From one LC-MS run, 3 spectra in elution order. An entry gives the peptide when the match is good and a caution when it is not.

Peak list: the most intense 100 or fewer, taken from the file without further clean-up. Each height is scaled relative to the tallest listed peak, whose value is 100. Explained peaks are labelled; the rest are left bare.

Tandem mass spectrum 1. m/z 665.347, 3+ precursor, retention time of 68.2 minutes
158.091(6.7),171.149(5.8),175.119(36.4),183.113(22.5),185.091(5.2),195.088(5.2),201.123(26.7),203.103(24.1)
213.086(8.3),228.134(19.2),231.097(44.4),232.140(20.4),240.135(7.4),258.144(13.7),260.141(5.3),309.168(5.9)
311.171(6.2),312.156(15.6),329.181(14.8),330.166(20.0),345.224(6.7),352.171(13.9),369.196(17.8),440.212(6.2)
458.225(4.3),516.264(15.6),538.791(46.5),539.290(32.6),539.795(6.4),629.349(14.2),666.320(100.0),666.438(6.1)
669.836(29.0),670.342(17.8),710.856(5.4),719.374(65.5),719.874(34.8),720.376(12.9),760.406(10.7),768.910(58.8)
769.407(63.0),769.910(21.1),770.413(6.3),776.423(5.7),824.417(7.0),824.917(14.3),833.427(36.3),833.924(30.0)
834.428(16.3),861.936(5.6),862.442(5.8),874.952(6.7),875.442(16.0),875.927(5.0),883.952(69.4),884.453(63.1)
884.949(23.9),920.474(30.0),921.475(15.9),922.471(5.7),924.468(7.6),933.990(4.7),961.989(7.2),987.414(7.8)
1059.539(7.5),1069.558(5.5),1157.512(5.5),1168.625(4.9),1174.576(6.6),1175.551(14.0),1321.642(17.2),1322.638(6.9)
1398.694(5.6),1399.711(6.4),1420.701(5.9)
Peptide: no reliable match

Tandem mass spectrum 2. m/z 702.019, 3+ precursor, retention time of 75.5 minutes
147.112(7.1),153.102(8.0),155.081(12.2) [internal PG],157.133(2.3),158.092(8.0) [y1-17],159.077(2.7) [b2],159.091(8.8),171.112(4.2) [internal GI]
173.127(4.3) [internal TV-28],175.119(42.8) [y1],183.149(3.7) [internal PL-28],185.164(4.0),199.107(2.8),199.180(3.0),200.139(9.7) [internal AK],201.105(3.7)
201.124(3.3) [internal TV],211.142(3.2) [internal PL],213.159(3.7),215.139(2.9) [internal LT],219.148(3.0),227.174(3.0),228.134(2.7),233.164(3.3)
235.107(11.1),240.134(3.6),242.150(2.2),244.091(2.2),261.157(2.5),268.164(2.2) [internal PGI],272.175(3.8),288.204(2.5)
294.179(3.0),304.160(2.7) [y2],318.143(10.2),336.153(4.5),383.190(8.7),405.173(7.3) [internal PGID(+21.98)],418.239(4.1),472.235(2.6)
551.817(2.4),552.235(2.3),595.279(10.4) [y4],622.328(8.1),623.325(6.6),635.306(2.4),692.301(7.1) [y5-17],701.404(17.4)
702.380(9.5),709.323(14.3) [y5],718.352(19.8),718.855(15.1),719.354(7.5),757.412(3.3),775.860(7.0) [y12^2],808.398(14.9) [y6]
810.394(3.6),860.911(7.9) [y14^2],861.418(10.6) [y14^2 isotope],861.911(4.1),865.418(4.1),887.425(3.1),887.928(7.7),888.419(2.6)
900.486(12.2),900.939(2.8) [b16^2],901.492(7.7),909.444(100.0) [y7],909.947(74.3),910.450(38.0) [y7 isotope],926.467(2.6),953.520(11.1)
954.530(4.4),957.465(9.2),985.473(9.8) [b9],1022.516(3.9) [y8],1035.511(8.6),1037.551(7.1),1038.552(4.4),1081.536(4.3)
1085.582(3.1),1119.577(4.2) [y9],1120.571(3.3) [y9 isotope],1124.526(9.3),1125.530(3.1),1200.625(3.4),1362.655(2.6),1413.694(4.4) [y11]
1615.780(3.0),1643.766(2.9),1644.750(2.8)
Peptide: SAKPGIDFFPLTVNYQER with a sodium ion in place of a proton (+21.982 Da) (unlocalised)
Assignment confidence: 90%

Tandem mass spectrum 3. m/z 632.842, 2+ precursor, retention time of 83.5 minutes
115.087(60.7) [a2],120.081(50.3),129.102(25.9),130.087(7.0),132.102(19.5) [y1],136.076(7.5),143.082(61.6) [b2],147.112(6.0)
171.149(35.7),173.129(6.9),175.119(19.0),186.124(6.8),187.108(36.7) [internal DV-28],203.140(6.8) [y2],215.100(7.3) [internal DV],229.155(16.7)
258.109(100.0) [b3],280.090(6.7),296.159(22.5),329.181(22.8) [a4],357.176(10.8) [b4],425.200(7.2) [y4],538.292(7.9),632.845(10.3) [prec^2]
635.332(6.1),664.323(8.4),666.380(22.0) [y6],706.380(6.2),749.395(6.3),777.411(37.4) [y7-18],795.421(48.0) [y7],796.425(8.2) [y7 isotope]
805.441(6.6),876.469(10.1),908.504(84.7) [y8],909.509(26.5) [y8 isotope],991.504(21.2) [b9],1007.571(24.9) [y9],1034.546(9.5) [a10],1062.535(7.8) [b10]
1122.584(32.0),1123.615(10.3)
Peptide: AADVLEKIEAAL + a sodium ion in place of a proton (+21.982 Da) (site open)
Assignment confidence: 90%

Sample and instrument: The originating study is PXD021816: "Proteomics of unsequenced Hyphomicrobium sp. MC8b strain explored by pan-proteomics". Species of origin: Hyphomicrobium sp. MC8b. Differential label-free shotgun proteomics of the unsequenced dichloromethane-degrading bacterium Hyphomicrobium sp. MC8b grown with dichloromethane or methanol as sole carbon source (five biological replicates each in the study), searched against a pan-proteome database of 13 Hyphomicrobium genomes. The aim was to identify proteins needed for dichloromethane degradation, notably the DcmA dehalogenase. Cell pellets lysed in LDS buffer with bead beating; short SDS-PAGE, single gel band in-gel trypsin digestion; nanoLC C18 90-min gradient on Q Exactive HF, Top20 data-dependent HCD, label-free quantification. Recorded for this sample: strain: MC8b; material: cells; medium: mineral minimal medium; time: exponential phase; genome: PRJEB40967. Protein digestion was performed with trypsin. MS/MS acquired on Q Exactive HF.